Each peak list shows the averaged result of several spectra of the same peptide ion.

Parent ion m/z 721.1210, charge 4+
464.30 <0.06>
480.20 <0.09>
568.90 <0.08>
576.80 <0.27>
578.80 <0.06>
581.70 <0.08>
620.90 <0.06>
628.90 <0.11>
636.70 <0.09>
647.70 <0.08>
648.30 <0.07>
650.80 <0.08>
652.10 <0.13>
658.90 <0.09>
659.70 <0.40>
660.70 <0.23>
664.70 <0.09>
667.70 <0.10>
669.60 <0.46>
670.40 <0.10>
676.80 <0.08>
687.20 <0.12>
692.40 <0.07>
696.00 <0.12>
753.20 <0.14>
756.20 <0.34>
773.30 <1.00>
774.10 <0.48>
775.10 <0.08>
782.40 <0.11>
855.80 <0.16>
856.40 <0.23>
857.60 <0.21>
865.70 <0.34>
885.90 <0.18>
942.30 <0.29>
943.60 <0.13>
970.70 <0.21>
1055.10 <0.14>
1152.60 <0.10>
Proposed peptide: VQQM[+15.9949]IHPGVEALLLPSPISVEM[+15.9949]SAM[+15.9949]R 90%
Bond coverage: 6 of 25
Protein's organism: Escherichia coli
Stretches of unproven order: V1-H6, P7-L14, P15-S16, P17-I18, S19-V20, E21-M22, S23-R26
Matched peaks: [(480.20, "y_4"), (576.80, "y_10++"), (753.20, "b_6"), (756.20, "y_6"), (773.30, "b_14++"), (856.40, "b_16-H2O++"), (865.70, "b_16++"), (942.30, "y_8"), (970.70, "b_18++"), (1152.60, "y_10")]

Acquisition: Source species: Escherichia coli. Fragmentation was done with CID. MS2 resolution: low (0.5 m/z tolerance).